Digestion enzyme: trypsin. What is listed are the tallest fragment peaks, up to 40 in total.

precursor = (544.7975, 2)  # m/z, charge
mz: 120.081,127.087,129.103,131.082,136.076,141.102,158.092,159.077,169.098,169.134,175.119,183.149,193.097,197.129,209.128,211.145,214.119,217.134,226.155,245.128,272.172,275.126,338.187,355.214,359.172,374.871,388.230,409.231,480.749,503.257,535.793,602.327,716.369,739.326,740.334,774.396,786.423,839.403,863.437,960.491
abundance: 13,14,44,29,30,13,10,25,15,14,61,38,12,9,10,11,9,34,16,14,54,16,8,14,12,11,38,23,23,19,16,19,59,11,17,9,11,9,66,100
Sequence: KPFNVDNVR, confident
PTMs: none; Error: +2.8 ppm; Bond coverage: 7 of 8; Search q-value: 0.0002; Source protein: CCT-theta (PTSG_12673, F2UHS5); Position in protein: 197-205; Observed mass: 1087.580 Da; Order not fixed by the main ion series: N7-V8
Assigned peaks:
mz,ion
960.491,y_8
863.437,y_7
175.119,y_1
716.369,y_6
388.230,y_3
217.134,internal PF-CO
480.749,y_8^2
602.327,y_5
503.257,y_4
535.793,p-H2O^2
226.155,b_2
355.214,b_3-H2O
245.128,internal PF
120.081,imm. F
359.172,internal PFN
209.128,b_2-NH3
158.092,y_1-NH3
214.119,internal NV